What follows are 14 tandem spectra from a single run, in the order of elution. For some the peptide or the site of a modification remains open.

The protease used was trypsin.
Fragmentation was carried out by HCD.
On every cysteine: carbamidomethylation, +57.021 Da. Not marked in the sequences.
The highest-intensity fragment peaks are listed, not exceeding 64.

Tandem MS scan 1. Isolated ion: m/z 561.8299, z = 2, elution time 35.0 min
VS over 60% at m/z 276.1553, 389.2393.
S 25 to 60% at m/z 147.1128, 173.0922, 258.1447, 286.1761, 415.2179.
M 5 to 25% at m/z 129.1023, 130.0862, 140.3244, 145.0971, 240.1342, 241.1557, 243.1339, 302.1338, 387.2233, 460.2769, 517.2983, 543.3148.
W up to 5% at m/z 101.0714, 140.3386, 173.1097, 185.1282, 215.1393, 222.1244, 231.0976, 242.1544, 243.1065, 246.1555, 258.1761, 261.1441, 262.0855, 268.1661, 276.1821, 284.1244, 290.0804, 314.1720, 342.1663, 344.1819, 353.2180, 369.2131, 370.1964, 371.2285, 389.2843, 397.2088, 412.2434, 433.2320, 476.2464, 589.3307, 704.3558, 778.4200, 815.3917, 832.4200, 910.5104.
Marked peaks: no assignments
Leading candidate: unknown
Observed mass: 1121.645 Da

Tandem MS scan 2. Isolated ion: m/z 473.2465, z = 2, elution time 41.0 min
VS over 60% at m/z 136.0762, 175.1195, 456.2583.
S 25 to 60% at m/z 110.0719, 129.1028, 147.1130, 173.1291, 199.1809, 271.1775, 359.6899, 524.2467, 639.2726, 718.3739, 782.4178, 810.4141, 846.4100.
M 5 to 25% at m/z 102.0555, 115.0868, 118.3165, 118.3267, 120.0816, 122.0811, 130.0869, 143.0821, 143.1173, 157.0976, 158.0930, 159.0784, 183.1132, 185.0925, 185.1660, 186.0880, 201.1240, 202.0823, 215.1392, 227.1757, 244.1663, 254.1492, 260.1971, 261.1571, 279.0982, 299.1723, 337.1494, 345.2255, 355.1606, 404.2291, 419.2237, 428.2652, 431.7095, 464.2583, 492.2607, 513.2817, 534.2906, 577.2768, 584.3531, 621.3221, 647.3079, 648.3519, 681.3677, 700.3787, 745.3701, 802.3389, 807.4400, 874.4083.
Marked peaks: no assignments
Leading candidate: no reliable match
Observed mass: 944.478 Da

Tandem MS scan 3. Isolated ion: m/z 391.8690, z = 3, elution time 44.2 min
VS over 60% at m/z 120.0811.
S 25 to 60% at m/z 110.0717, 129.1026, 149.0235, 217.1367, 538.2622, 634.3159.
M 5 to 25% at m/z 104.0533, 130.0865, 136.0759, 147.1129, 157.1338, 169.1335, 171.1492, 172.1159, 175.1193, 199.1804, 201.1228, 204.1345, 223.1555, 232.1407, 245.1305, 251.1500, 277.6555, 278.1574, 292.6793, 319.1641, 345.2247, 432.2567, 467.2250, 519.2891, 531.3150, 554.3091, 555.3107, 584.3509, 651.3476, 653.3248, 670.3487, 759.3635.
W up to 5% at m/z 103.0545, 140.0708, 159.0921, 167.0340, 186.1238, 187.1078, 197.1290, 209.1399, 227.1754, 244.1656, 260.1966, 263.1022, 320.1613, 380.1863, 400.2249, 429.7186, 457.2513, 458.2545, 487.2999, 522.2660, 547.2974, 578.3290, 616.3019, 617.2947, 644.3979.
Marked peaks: no assignments
Leading candidate: no peptide assigned
Observed mass: 1172.585 Da

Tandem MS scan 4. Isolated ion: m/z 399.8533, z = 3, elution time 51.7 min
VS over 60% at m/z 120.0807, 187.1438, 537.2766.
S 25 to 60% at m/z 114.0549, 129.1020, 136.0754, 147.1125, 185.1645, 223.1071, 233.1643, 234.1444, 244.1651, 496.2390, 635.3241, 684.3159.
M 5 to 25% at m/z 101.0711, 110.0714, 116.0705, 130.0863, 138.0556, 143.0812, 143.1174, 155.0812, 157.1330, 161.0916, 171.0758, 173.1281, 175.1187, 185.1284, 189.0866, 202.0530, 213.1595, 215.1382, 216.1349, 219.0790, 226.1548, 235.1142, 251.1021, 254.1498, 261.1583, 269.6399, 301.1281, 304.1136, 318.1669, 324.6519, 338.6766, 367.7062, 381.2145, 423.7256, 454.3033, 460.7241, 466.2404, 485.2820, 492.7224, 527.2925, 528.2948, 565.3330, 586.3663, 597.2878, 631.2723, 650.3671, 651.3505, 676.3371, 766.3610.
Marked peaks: no assignments
Leading candidate: not identified
Observed mass: 1196.538 Da

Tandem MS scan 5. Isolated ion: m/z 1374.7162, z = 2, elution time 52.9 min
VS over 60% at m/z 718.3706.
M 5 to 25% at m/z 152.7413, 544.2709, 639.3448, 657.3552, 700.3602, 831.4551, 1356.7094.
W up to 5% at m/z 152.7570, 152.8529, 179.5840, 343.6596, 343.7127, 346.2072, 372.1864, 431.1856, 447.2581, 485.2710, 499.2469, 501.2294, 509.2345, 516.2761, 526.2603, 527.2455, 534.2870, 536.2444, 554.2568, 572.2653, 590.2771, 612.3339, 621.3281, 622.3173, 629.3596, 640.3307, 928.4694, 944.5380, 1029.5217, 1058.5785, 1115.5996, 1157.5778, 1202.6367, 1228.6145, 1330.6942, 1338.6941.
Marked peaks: no assignments
Leading candidate: no peptide assigned
Observed mass: 2747.418 Da

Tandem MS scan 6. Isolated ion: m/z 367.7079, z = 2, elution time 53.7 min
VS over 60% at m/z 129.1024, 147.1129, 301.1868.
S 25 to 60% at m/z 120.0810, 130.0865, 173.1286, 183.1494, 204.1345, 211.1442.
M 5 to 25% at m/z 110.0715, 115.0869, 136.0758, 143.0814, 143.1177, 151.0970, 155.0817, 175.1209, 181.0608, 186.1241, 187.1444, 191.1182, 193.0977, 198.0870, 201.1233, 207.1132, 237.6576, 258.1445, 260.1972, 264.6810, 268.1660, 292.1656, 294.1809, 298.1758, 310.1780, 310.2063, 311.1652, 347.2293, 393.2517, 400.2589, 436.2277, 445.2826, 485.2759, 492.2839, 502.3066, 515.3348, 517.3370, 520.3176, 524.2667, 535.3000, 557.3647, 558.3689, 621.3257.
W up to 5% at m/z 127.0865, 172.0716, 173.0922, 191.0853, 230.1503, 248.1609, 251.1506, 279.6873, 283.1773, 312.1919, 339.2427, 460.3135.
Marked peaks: no assignments
Leading candidate: not identified
Observed mass: 733.401 Da

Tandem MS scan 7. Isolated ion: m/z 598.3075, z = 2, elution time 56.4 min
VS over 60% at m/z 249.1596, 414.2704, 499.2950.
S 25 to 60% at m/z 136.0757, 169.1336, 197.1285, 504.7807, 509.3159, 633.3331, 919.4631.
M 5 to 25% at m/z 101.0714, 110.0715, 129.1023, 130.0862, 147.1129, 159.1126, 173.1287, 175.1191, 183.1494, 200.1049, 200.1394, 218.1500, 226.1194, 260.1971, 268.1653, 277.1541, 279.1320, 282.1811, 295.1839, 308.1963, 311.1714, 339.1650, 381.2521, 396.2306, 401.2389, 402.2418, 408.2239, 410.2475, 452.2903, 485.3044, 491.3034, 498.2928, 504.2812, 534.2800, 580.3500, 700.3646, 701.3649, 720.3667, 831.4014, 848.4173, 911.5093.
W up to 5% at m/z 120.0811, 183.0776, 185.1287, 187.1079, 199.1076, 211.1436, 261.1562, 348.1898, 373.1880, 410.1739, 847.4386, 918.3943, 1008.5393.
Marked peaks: no assignments
Leading candidate: unknown
Observed mass: 1194.600 Da

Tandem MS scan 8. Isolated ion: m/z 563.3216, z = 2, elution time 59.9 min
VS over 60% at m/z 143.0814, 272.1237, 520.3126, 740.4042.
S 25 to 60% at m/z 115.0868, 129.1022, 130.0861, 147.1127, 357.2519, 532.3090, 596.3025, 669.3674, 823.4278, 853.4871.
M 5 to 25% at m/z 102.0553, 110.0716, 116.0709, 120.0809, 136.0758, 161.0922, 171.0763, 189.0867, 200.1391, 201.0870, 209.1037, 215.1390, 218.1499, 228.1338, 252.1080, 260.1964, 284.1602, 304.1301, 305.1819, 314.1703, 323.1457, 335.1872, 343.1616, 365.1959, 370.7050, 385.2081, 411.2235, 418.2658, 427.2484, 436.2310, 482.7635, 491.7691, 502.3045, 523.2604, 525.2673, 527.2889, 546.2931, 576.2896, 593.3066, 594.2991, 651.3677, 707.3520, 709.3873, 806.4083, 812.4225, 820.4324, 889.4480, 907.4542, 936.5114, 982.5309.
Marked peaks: no assignments
Leading candidate: unassigned
Observed mass: 1124.629 Da

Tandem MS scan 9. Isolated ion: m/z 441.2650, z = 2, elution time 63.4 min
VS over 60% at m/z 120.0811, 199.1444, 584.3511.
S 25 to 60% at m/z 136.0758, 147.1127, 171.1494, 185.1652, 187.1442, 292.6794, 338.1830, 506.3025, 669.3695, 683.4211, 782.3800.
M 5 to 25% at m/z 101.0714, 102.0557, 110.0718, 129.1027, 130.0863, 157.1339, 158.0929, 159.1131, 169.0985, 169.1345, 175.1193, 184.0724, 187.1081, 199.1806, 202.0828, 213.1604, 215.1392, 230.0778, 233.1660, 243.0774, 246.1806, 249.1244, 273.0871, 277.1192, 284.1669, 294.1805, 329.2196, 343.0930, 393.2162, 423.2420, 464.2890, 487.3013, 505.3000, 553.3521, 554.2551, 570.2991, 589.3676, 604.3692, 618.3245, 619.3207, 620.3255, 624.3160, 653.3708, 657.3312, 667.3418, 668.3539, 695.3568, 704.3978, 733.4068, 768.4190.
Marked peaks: 175.1193 y1 +R; 487.3013 y4 +QAI; 584.3511 y5 +P; 292.6794 y5²⁺; 158.0929 y1-NH3; 284.1669 y5-NH3²⁺; 169.1345 a2; 101.0714 imm. Q
Leading candidate: VPTPQAIR, 40%; PTVPPSKR, 25%; anything else, 35%
Different peptides fit this precursor.
Observed mass: 880.515 Da

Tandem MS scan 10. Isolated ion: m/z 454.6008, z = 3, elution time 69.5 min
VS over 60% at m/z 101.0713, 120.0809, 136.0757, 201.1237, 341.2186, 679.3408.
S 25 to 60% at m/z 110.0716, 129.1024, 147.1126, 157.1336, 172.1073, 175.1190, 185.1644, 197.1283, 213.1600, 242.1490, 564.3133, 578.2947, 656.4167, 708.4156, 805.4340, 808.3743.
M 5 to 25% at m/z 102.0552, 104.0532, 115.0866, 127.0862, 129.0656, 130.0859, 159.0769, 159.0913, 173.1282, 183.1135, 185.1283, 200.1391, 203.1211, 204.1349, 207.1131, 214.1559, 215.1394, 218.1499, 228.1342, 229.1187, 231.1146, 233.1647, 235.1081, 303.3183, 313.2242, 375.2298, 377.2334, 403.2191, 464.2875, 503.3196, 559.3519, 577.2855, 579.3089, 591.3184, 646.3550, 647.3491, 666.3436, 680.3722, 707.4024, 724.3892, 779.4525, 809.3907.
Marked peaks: 175.1190 y1 +R; 375.2298 y3 +LS; 559.3519 y5 +AI; 656.4167 y6 +P; 377.2334 y7²⁺ +P; 201.1237 b2 +LS; 183.1135 b2-H2O; 591.3184 b6-H2O; 173.1282 a2; 110.0716 imm. H
Leading candidate: LSHASIPPAILSR, 65%; anything else, 35%
Observed mass: 1360.781 Da

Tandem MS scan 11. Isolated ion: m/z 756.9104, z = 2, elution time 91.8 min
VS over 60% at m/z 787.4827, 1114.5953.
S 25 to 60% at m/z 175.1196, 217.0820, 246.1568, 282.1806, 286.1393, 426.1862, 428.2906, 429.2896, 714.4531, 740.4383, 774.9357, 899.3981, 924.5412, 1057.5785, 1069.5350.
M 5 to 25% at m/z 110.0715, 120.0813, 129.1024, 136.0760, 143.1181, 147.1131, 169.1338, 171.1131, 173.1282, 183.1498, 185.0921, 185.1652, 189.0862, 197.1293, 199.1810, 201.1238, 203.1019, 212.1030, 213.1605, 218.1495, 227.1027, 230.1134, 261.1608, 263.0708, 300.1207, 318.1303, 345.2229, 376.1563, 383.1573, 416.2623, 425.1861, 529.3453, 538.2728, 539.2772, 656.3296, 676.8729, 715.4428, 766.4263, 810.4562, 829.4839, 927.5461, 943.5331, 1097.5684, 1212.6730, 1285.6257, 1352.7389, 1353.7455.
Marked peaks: no assignments
Leading candidate: unidentified
Observed mass: 1511.806 Da

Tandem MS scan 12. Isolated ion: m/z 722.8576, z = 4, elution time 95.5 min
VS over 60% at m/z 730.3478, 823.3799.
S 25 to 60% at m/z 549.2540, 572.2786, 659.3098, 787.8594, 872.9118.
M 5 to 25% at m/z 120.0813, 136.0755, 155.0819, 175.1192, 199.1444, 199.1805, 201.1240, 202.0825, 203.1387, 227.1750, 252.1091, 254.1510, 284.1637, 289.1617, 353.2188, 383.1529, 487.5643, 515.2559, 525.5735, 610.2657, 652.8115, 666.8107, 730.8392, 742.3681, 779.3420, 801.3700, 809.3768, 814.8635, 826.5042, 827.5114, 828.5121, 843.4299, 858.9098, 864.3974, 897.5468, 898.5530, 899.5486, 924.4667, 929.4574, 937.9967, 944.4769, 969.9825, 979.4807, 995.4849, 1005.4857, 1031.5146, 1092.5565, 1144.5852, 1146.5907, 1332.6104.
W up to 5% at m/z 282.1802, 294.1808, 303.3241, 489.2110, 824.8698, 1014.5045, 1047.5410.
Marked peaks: no assignments
Leading candidate: no confident match
Observed mass: 2887.401 Da

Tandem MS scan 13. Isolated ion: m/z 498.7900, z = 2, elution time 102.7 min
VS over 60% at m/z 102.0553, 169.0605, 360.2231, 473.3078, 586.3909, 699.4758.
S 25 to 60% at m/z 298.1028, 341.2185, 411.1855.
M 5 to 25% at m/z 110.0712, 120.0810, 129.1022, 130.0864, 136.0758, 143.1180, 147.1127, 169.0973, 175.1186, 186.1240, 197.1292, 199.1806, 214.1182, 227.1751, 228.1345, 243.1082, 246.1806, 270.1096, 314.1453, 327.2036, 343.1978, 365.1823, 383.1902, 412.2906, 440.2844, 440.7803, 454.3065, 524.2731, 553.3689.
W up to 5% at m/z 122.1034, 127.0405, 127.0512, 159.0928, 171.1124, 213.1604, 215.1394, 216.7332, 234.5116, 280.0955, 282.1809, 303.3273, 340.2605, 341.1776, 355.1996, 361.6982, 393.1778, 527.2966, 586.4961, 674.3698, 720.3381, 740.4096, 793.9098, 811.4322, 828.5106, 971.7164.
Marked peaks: no assignments
Leading candidate: no peptide assigned
Observed mass: 995.565 Da

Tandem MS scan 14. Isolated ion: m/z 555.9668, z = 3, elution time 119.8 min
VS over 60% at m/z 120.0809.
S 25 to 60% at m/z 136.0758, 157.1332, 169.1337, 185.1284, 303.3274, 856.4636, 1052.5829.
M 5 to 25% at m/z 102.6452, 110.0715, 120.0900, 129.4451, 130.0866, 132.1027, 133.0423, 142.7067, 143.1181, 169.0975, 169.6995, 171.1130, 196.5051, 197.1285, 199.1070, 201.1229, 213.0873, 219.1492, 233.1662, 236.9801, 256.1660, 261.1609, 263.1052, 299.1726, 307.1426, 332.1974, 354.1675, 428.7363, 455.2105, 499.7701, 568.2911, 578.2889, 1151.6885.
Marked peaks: no assignments
Leading candidate: unassigned
Observed mass: 1664.879 Da